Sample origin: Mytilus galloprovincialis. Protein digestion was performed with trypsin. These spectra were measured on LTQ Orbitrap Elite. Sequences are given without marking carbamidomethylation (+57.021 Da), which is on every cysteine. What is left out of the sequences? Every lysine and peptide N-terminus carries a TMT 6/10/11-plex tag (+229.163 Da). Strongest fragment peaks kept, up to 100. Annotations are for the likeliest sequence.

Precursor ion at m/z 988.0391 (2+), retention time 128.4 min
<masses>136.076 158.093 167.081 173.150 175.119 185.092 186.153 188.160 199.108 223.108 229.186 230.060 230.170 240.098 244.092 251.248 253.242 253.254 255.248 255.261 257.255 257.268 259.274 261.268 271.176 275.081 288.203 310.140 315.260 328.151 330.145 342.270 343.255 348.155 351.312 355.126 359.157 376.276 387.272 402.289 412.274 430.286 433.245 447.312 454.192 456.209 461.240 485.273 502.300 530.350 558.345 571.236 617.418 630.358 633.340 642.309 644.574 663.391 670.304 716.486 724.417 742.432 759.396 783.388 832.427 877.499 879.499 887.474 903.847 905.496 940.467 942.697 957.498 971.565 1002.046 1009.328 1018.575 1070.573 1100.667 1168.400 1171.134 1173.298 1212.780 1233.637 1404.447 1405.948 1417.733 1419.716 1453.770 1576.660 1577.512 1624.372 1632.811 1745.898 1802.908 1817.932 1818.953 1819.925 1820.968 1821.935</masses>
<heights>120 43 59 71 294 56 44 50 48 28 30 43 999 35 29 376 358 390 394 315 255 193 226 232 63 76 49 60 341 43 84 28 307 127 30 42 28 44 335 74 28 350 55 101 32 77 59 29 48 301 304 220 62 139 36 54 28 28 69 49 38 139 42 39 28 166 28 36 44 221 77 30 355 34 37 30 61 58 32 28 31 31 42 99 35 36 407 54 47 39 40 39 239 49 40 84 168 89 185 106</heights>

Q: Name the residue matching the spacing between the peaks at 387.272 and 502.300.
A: The step is 115.028; aspartate (D) has residue mass 115.027 and matches it.

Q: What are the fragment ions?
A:
136.08 immonium Y
158.09 y(1)-NH3
175.12 y(1)
230.17 intact tag
271.18 y(2)-NH3
288.20 y(2)
310.14 internal PTE-H2O
315.26 a(1)
328.15 internal PTE
330.15 internal PSY-H2O
343.26 b(1)
348.16 internal PSY
359.16 internal TEQ
387.27 y(3)
402.29 a(2)
412.27 b(2)-H2O
430.29 b(2)
456.21 internal PTEQ
461.24 internal PSYI
485.27 y(4)-NH3
502.30 y(4)
530.35 a(3)
558.35 b(3)
571.24 internal PTEQD
630.36 y(5)
670.30 internal PTEQDV
724.42 b(5)-H2O
742.43 b(5)
759.40 y(6)
877.50 a(6)
887.47 b(6)-H2O
905.50 b(6)
940.47 y(8)-NH3
957.50 y(8)
1018.58 b(7)
1070.57 y(9)
1233.64 y(10)
1417.73 y(12)
1632.81 y(14)

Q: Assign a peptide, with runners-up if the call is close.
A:
1) ISQPSYIPTEQDVLR (very high, 99%)

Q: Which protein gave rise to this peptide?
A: Guanine nucleotide-binding protein G(i) subunit alpha (MGAL_10B063956, A0A8B6F3L5), residues 162 to 176.

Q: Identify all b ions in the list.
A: b1, b2, b3, b5, b6 and b7.